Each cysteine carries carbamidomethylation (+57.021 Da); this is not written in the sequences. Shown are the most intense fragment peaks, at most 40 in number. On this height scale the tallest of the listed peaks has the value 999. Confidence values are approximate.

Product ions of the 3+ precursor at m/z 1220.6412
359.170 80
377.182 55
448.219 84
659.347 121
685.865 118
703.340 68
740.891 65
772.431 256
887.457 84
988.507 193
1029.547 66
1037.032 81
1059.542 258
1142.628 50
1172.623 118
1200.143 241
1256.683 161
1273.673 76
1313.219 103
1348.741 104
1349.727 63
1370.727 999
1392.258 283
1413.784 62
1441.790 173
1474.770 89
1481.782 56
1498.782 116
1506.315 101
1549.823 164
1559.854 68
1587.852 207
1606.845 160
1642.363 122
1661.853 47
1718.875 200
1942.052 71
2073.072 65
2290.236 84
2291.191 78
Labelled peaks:
988.51,y9
1059.54,y10 +A
1172.62,y11 +L
1273.67,y12 +T
1370.73,y13 +P
685.87,y13++
1498.78,y14 +Q
1661.85,y15 +Y
1718.88,y16 +G
2073.07,y20
1037.03,y20++
1200.14,y23++ +GRI
1256.68,y24++ +L
1313.22,y25++ +L
1348.74,y26++ +A
1392.26,y27++ +S
1441.79,y28++ +V
1506.32,y29++ +E
1549.82,y30++ +S
1606.85,y31++ +N
1642.36,y32++ +A
377.18,b3 +FTQ
448.22,b4 +A
1474.77,b14
1587.85,b15 +I
1942.05,b19
740.89,y14-H2O++
359.17,b3-H2O
1559.85,a15
First choice: FTQANSEVSALLGRIPSAVGYQPTLASDLGALQER - confident
Calculated mass: 3658.8955 Da
Precursor error: +1.7 ppm
Share of listed intensity explained: 82%
Backbone bonds with an ion: 20 of 34
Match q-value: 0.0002
Measured neutral mass: 3658.902 Da
Stretches of unproven order: F1-Q3, G13-R14, P16-V19, S27-R35

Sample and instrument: Protein digestion was performed with trypsin. What were the spectra measured on? Q Exactive HF.